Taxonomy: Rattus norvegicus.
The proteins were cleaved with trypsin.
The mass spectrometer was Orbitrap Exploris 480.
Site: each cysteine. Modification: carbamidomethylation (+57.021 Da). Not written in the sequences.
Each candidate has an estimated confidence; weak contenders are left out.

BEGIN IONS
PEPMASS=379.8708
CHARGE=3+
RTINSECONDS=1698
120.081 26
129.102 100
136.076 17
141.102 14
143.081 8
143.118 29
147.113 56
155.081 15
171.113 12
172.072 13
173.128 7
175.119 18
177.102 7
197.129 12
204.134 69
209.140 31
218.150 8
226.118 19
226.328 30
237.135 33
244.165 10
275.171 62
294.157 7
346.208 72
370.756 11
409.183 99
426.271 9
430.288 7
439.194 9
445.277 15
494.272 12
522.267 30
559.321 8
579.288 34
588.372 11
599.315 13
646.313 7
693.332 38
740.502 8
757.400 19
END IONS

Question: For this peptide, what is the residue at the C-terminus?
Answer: Residue: lysine (K).

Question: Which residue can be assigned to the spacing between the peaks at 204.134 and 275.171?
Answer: The gap equals 71.037 and corresponds to alanine (A), which has a residue mass of 71.037.

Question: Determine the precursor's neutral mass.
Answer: The value is 1136.591 Da, the product of (m/z − 1.00728) and 3.

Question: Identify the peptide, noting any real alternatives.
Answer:
1. HVGDLGNVAAGK, probability 99%

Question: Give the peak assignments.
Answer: 129.102: y1-H2O; 143.081: int AA; 143.118: int LG-CO; 147.113: y1; 171.113: int LG; 172.072: int GN; 204.134: y2; 209.140: a2; 237.135: b2; 275.171: y3; 294.157: b3; 346.208: y4; 409.183: b4; 445.277: y5; 494.272: a5; 522.267: b5; 559.321: y6; 579.288: b6; 599.315: y7-NH3; 693.332: b7

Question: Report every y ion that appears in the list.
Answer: y1, y2, y3, y4, y5 and y6.